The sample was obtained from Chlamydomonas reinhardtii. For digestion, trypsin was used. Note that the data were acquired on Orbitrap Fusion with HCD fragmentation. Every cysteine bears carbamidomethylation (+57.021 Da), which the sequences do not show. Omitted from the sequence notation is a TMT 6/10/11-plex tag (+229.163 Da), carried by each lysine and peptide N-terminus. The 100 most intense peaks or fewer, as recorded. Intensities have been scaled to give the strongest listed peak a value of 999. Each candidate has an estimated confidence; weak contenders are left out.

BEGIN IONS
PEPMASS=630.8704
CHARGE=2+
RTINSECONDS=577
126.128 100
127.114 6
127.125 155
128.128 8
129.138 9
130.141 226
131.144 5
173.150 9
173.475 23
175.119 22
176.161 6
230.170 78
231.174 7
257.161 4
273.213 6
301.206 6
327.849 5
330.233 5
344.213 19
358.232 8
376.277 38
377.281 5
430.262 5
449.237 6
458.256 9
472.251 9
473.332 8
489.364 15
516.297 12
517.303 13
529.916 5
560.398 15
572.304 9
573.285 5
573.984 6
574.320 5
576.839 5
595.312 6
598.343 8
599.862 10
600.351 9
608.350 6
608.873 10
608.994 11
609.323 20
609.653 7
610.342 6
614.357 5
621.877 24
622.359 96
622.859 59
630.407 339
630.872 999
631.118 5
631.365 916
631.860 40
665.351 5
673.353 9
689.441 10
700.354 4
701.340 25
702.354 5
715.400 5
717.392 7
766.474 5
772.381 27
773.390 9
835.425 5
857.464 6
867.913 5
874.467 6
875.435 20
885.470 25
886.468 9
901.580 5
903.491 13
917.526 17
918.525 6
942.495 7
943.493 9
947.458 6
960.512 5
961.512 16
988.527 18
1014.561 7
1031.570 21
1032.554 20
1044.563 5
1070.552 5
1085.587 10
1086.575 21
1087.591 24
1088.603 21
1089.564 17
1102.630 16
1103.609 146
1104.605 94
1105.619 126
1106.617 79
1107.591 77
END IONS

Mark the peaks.
y1 376.277
y2 489.364
y3 560.398
y4 689.441
y6 917.526
b1 344.213
b2 458.256
b3 572.304
b4 701.340
b5 772.381
b6 885.470
a2 430.262
a4 673.353
parent-H2O++ 621.877
parent-NH3++ 622.359
parent++ 630.872
whole tag 230.170
tag reporter 126.128
tag reporter 127.125
tag reporter 128.128
tag reporter 129.138
tag reporter 130.141
tag reporter 131.144
whole tag iso1 231.174
y1 iso1 377.281
parent-NH3++ iso1 622.859
b5 iso1 773.390
b6 iso1 886.468
y6 iso1 918.525

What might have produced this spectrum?
NNNEALK (very high)

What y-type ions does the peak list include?
y1, y2, y3, y4 and y6.

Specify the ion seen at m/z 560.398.
The signal at m/z 560.398 corresponds to y3, namely the last 3 residues (ALK), charge 1+.